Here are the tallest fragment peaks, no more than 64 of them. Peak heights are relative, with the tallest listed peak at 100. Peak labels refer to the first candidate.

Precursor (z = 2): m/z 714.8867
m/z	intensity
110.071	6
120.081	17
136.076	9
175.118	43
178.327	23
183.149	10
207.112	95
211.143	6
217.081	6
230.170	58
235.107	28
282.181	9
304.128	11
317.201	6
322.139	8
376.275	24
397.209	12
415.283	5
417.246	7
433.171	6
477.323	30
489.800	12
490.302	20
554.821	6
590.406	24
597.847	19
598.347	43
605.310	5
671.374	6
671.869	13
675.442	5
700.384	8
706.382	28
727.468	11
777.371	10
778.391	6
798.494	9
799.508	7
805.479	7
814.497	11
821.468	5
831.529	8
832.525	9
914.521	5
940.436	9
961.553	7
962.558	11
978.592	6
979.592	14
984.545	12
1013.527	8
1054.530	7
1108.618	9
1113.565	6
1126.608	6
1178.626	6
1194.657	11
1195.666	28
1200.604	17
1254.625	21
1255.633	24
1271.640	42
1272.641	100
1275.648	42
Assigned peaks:
y1 +R: 175.118
y3 +LE: 417.246
y5 +GK(+229.16): 831.529
y6 +F: 978.592
y6++: 489.800
y8 +SE: 1194.657
y9++ +F: 671.374
b2 +SF: 235.107
b3 +S: 322.139
y5-NH3: 814.497
y6-NH3: 961.553
b3-H2O: 304.128
b4-H2O: 433.171
a2: 207.112
precursor-NH3++: 706.382
internal-FGK(+229.16)L: 675.442
immonium F: 120.081
intact tag: 230.170
Match: SFSEFGK(+229.16)LER
Certainty: 0.99
Chemical formula: C62[13C]4H102N15[15N]O19; Cleavages seen: 7 of 9; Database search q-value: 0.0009; Species: Homo sapiens

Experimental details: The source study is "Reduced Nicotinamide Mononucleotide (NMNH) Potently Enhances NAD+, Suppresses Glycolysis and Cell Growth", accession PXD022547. The material is from Homo sapiens. Sample details: material: cultured cells. The enzyme used for digestion was trypsin. The mass spectrometer used was Orbitrap Fusion Lumos, with HCD as the fragmentation method.